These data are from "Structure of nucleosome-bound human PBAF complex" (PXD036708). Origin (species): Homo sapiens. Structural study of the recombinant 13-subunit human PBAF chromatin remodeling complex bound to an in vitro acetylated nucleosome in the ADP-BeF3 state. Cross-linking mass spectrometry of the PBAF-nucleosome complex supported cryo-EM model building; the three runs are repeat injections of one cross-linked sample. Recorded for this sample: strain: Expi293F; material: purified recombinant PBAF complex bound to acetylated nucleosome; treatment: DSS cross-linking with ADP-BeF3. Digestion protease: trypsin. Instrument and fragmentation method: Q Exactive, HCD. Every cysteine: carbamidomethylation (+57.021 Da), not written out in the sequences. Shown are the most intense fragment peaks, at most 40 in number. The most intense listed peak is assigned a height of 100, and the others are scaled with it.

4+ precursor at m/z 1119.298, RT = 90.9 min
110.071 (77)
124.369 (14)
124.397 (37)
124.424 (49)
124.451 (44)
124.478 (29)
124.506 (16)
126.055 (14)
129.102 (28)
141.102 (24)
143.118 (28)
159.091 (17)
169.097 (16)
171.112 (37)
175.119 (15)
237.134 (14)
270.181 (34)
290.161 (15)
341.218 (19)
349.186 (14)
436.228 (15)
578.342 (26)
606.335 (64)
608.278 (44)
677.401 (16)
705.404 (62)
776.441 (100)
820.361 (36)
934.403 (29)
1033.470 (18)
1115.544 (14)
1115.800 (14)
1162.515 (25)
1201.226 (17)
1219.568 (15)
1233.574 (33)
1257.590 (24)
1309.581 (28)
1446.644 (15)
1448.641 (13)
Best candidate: AVVAQHVAPPPGIVEIDSEKFACQWLNAHFEVNPDCSVSR
Probability correct: 0.90
Other candidates: nothing close
PTMs: only the fixed ones | Calculated mass: 4473.1634 Da | Share of listed intensity explained: 71% | Species: Homo sapiens | Observed mass: 4473.163 Da
Matched peaks: y1 175.119; y5 608.278; y7 820.361; y8 934.403; y9 1033.470; y10 1162.515; y11 1309.581; y12 1446.644; y24^2 1448.641; y31^3 1201.226; y32^3 1233.574; b2 171.112; b3 270.181; b4 341.218; b6 606.335; b7 705.404; b8 776.441; a2 143.118; a6 578.342; internal AP-CO 141.102; internal AP 169.097; internal HV 237.134; internal PPPG 349.186; internal VAQH 436.228; immonium H 110.071; immonium W 159.091